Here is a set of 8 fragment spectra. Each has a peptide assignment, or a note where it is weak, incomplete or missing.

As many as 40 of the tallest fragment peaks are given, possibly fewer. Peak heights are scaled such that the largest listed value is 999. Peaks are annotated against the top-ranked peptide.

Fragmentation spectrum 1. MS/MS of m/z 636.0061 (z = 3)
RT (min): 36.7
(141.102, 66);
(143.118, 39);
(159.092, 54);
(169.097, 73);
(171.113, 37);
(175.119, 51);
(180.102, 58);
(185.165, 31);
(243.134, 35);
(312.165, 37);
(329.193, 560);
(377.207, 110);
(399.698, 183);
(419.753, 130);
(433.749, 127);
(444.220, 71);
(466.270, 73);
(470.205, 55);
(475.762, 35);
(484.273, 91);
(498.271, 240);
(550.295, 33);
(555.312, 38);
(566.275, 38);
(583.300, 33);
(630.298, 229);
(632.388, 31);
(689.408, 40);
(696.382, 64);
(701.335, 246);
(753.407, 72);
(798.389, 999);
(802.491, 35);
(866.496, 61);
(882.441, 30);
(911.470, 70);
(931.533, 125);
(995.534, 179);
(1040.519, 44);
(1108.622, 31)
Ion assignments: 175.119 y1, 329.193 y3, 444.220 y4, 630.298 y5, 701.335 y6, 798.389 y7, 399.698 y7++, 911.470 y8, 1040.519 y9, 171.113 b1, 583.300 b4, 696.382 b5, 753.407 b6, 377.207 b6++, 866.496 b7, 433.749 b7++, 995.534 b8, 498.271 b8++, 1108.622 b9, 312.165 y3-NH3, 566.275 b4-NH3, 632.388 b5-CH4SO, 689.408 b6-CH4SO, 802.491 b7-CH4SO, 931.533 b8-CH4SO, 143.118 a1, 141.102 internal PA-CO, 169.097 internal PA, 243.134 internal LE, 470.205 internal PAWD, 159.092 W immonium
Leading candidate: [Carbamidomethyl]-LM[Oxidation]KHLGLEIPAWDGPR
Assignment confidence: 70%
Competing matches: [Carbamidomethyl]-LMKH[Oxidation]LGLEIPAWDGPR 10%; LM[Oxidation]KH[Carbamidomethyl]LGLEIPAWDGPR 5%; LM[Oxidation]K[Carbamidomethyl]HLGLEIPAWDGPR 5%
The doubt is over which residue is modified.
Species: Homo sapiens

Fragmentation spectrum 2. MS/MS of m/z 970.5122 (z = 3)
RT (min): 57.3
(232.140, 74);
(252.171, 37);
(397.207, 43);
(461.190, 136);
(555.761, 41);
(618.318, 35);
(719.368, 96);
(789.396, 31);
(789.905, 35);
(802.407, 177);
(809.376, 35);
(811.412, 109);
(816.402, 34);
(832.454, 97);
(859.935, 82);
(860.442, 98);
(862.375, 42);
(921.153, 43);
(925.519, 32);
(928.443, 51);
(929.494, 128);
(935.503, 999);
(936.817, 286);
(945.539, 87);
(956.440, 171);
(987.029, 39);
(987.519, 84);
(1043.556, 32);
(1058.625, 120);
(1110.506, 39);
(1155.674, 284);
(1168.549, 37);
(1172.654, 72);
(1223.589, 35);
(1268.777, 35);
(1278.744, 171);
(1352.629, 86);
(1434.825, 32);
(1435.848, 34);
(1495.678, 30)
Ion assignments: none
Leading candidate: no peptide assigned

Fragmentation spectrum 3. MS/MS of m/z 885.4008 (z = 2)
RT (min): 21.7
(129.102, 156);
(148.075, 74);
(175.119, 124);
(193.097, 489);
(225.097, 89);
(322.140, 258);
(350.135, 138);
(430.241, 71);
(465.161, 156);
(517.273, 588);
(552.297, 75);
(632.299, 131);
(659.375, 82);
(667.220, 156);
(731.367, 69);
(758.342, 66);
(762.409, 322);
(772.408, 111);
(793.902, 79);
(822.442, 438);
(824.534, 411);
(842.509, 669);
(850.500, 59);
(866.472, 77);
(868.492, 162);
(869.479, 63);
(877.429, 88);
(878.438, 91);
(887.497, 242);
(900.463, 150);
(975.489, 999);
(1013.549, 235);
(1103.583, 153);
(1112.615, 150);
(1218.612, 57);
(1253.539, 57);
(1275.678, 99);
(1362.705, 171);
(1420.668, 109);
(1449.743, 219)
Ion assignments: 175.119 y1, 430.241 y4, 517.273 y5, 632.299 y6, 731.367 y7, 878.438 y8, 975.489 y9, 1103.583 y10, 552.297 y10++, 1218.612 y11, 1420.668 y13, 350.135 b2, 465.161 b3, 667.220 b5, 1253.539 b10, 193.097 a1, 322.140 a2
Leading candidate: [Carbamidomethyl]-YEDSDKPFVDSPASR
Assignment confidence: 65%
Competing matches: YE[Carbamidomethyl]DSDKPFVDSPASR 10%
The doubt is over which residue is modified.

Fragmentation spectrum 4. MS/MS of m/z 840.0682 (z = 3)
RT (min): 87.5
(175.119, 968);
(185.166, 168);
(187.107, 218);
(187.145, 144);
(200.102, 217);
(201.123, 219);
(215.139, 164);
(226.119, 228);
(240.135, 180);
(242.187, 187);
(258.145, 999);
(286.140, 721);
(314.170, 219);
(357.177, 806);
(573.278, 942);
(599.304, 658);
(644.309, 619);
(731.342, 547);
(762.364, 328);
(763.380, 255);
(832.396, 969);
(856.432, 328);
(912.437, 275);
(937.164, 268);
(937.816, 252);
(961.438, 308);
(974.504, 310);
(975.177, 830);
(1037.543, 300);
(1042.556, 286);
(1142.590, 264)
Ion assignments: 175.119 y1, 573.278 y4, 731.342 y6, 832.396 y7, 961.438 y8, 286.140 b2, 357.177 b3, 599.304 b5, 762.364 b6, 258.145 a2, 314.170 internal ALE
Leading candidate: [Carbamidomethyl]-DLALEYYVLGESFETSAPWDR
Assignment confidence: 65%
Competing matches: D[Carbamidomethyl]LALEYYVLGESFETSAPWDR 10%
The doubt is over which residue is modified.

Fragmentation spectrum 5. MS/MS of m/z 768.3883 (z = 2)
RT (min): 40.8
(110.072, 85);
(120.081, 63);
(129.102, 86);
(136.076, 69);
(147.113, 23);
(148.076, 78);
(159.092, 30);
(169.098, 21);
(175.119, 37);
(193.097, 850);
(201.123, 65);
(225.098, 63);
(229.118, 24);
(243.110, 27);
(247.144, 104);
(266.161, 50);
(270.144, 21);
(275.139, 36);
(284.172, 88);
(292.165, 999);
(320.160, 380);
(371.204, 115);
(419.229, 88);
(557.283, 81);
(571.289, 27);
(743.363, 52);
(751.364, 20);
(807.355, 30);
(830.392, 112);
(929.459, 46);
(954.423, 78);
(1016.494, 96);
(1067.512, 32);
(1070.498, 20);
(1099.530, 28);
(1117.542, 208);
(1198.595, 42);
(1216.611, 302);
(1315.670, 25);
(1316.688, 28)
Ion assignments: 147.113 y1, 284.172 y2, 371.204 y3, 557.283 y4, 743.363 y5, 830.392 y6, 929.459 y7, 1016.494 y8, 1117.542 y9, 1216.611 y10, 1315.670 y11, 320.160 b2, 419.229 b3, 129.102 y1-H2O, 266.161 y2-H2O, 1099.530 y9-H2O, 1198.595 y10-H2O, 193.097 a1, 292.165 a2, 201.123 internal VT, 225.098 internal SH, 110.072 H immonium, 136.076 Y immonium, 159.092 W immonium
Leading candidate: [Carbamidomethyl]-YVVTSVSWWSHK
Assignment confidence: 85%
Competing matches: n/a
Mods: carbamidomethylation on the N-terminus
Bond coverage: 11 of 11
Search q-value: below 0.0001
Species: Homo sapiens
Order not shown by the fragments: none

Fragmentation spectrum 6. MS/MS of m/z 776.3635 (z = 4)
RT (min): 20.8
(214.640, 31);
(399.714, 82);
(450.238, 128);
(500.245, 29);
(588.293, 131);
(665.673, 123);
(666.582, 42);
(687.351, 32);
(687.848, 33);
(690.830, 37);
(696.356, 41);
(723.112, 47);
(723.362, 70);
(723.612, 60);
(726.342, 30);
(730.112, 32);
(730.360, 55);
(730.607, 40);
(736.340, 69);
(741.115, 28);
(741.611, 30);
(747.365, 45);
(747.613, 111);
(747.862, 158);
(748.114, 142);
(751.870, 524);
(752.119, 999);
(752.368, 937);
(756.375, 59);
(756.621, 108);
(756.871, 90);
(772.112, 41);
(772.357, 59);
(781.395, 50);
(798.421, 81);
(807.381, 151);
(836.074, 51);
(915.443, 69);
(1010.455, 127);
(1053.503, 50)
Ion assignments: 214.640 y3++, 798.421 y7, 399.714 y7++, 450.238 y8++, 588.293 y10++, 807.381 y14++, 665.673 y17+++, 500.245 b4, 726.342 b6, 781.395 y7-NH3, 1010.455 b9-H3PO4, 696.356 b12-H3PO4++, 736.340 b12-H2O++, 915.443 b16-H3PO4++, 1053.503 b18-H3PO4++, 751.870 precursor-H3PO4++++, 772.112 precursor-NH3++++, 752.119 precursor-H3PO4++++ M+1, 752.368 precursor-H3PO4++++ M+2, 772.357 precursor-NH3++++ M+1
Leading candidate: DLDRPESQS[Phospho]PKRPPEDFETPSGERPR
Assignment confidence: 60%
Competing matches: DLDRPES[Phospho]QSPKRPPEDFETPSGERPR 25%
The doubt is over which residue is modified.
Species: Homo sapiens

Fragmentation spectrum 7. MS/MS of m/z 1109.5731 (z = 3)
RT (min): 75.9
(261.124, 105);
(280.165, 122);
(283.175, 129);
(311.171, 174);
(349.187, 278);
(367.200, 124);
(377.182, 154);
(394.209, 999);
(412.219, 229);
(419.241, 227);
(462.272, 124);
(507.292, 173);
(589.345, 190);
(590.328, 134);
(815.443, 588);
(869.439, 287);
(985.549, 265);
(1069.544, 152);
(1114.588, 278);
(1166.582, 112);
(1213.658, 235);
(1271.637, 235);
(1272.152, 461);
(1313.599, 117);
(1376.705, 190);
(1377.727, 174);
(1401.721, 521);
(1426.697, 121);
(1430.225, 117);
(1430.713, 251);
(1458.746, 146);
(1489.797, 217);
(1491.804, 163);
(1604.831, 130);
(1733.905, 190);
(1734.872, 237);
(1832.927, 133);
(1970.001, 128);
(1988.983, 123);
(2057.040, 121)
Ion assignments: 419.241 y3, 589.345 y5, 815.443 y7, 985.549 y9, 1114.588 y10, 1213.658 y11, 1376.705 y12, 1489.797 y13, 1604.831 y14, 1832.927 y16, 1970.001 y17, 2057.040 y18, 1166.582 y20++, 1271.637 y22++, 1401.721 y24++, 311.171 b3, 412.219 b4, 394.209 b4-H2O, 507.292 b5-H2O, 283.175 a3, 261.124 internal PY
Leading candidate: [Carbamidomethyl]-GPVTIPYPLFQSHVEDLYVEGLPEGIPFR
Assignment confidence: 70%
Competing matches: n/a

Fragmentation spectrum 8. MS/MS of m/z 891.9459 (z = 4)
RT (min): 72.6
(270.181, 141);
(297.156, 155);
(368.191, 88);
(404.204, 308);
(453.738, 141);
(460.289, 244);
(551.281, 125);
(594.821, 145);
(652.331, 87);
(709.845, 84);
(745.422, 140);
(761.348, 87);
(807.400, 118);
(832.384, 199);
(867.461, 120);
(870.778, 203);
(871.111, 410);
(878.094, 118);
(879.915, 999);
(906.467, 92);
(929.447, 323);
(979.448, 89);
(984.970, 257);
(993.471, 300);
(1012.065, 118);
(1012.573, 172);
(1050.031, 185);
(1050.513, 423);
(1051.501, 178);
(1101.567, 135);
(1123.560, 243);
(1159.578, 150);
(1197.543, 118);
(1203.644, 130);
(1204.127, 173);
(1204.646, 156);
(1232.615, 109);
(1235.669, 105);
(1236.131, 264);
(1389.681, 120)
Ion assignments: 460.289 y4, 745.422 y7, 594.821 y11++, 652.331 y12++, 709.845 y13++, 879.915 y16++, 929.447 y17++, 993.471 y18++, 1050.031 y19++, 1123.560 y20++, 1232.615 y22++, 270.181 b2, 867.461 b8, 1101.567 b10, 984.970 y18-NH3++, 297.156 internal PAQ, 368.191 internal PAQA
Leading candidate: [Carbamidomethyl]-VLPAQATEYAFAFIQVPQDDDARTDAVDSVVR
Assignment confidence: 35%
Competing matches: n/a

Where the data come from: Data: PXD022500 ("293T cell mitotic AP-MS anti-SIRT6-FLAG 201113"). Origin (species): Homo sapiens. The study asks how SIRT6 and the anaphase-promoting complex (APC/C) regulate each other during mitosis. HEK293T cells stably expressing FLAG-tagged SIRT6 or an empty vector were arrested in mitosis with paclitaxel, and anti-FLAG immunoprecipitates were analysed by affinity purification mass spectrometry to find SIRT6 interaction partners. Paclitaxel-arrested 293T cells lysed, anti-FLAG immunoprecipitation, SDS-PAGE, in-gel tryptic digestion; nano-LC C18 120 min gradient, Q Exactive HF-X DDA, ion trap CID MS/MS; Sequest HT/Proteome Discoverer and SAINT scoring. Sample details: strain: HEK293T; material: cells; treatment: paclitaxel (mitotic arrest); time: mitosis; medium: DMEM with 10% fetal bovine serum; extract: anti-FLAG immunoprecipitation, in-gel digest. Digest: trypsin. The experiment used HCD for fragmentation.